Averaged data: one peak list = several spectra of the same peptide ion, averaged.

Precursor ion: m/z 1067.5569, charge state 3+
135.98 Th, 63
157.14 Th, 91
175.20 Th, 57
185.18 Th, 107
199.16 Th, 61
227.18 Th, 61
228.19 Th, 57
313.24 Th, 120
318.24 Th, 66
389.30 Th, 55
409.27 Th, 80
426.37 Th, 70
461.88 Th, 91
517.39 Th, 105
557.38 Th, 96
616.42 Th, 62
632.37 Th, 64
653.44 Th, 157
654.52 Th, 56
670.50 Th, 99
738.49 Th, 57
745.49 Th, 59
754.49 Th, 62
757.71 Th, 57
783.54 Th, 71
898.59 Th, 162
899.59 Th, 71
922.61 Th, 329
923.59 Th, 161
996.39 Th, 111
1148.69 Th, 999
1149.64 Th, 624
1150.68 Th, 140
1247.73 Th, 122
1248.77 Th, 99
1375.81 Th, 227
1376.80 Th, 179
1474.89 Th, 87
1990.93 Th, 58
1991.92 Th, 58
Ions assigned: y1 (175.20), y3 (409.27), y5 (653.44), y6 (754.49), y8 (922.61), y8 2+ (461.88), y10 (1148.69), y11 (1247.73), y13 (1375.81), y14 (1474.89), y18 3+ (632.37), y19 2+ (996.39), b2 (185.18), b3 (313.24), b8 (738.49), y9-H2O 2+ (517.39), y5 isotope (654.52), y8 isotope (923.59), y10 isotope (1149.64), y11 isotope (1248.77), y13 isotope (1376.80)
Top candidate: LAQPSAGLMILDPYGAQVGAVPEPATPFPHR
Chance of being right: 90%
Runners-up: n/a
Bonds covered: 14 of 30

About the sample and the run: Sample organism: Zea mays. Tandem mass spectra were obtained by HCD. Low-resolution MS/MS; allow 0.5 m/z on fragment masses.